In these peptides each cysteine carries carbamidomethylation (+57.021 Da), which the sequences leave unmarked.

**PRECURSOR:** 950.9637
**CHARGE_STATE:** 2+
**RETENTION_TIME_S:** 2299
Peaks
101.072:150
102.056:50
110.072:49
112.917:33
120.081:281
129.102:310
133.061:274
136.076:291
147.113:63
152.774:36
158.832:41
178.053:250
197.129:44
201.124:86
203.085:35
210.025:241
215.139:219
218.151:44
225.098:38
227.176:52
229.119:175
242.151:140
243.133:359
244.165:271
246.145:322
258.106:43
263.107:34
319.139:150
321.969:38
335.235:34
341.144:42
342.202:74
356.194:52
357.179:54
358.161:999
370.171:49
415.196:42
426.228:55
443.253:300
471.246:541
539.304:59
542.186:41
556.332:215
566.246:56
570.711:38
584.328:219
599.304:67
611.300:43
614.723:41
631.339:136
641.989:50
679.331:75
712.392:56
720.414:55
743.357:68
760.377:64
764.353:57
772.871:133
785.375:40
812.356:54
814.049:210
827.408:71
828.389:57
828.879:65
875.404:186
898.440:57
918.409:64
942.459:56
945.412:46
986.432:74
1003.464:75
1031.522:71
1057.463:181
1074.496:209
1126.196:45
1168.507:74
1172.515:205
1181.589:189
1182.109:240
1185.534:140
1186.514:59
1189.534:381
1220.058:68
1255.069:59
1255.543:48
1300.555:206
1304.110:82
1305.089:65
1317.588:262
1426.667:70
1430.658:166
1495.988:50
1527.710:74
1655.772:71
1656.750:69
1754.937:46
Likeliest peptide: LEDLLQDAQDEKEQLN (firm)
Modifications: none | Mass error: +3.5 ppm | Matched intensity: 55% | Backbone bonds with an ion: 13 of 15
Peak assignments: immonium Q = 101.072; immonium E = 102.056; y1 = 133.061; a2 = 215.139; internal LL = 227.176; y2-NH3 = 229.119; internal LQ = 242.151; b2 = 243.133; y2 = 246.145; internal EQ = 258.106; internal DLL = 342.202; y3-H2O = 356.194; y3-NH3 = 357.179; b3 = 358.161; b4 = 471.246; a5 = 556.332; b5 = 584.328; y5 = 631.339; b6 = 712.392; y6-NH3 = 743.357; y6 = 760.377; b13²⁺ = 764.353; b7 = 827.408; b14²⁺ = 828.389; y7 = 875.404; b8 = 898.440; p-NH3²⁺ = 942.459; y8-NH3 = 986.432; y8 = 1003.464; y9-NH3 = 1057.463; y9 = 1074.496; y10-NH3 = 1172.515; y10 = 1189.534; y11-NH3 = 1300.555; y11 = 1317.588; y12 = 1430.658; b13 = 1527.710; b14 = 1655.772

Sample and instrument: Sample from Homo sapiens. Sample details: strain: HUVEC; material: endothelial cell lysate immunoprecipitate; treatment: VEGF; time: 60 min; extract: control IP (mouse IgG); method: nanoLC-MS/MS Q Exactive, label-free DDA. Note that fragmentation was by HCD.